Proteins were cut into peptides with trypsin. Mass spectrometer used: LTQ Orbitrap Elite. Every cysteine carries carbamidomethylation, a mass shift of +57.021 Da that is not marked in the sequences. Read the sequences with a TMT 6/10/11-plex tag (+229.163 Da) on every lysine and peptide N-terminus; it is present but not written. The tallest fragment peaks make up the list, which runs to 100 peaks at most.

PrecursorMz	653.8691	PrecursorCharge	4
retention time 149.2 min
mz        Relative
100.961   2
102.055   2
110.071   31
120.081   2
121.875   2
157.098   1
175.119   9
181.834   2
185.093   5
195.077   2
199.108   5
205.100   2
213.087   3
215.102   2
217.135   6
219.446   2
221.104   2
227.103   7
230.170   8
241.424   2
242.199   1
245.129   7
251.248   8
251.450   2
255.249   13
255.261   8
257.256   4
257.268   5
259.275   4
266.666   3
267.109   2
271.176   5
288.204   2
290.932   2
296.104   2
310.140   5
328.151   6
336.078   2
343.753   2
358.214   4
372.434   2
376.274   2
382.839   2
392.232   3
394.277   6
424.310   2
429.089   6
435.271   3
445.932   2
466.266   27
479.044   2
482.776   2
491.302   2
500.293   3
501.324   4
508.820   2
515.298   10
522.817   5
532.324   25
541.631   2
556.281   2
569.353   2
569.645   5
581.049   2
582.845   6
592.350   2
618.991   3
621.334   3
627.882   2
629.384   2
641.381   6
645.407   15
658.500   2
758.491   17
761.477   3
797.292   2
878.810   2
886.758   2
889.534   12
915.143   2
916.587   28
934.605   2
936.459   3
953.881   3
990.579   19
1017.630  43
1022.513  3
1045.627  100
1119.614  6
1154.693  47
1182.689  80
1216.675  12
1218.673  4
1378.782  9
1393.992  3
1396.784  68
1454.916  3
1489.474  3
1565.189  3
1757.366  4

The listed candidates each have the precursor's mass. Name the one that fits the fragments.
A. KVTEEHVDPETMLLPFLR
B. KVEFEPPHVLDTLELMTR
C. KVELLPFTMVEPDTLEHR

A, i.e. KVTEEHVDPETMLLPFLR.

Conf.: very high, 99%
Peak annotations:
102.055  Imm-E
110.071  Imm-H
120.081  Imm-F
175.119  y1
185.093  internal DP-28
199.108  internal PE-28
213.087  internal DP
215.102  internal VD
217.135  internal PF-28
227.103  internal PE
230.170  tag ion
245.129  internal PF
266.666  y4^2
267.109  internal EH
271.176  y2-17
288.204  y2
310.140  internal PET-18
328.151  internal PET
343.753  b2^2
358.214  internal MLL
394.277  b3^2
435.271  y3
466.266  b8^3
515.298  y4-17
532.324  y4
541.631  b10^3
582.845  b6-18^2
618.991  b12^3
641.381  b7^2
645.407  y5
658.500  a2
758.491  y6
889.534  y7
916.587  b4
990.579  y8
1017.630  a5
1045.627  b5
1119.614  y9
1154.693  a6
1182.689  b6
1216.675  y10
1378.782  b8-18
1396.784  b8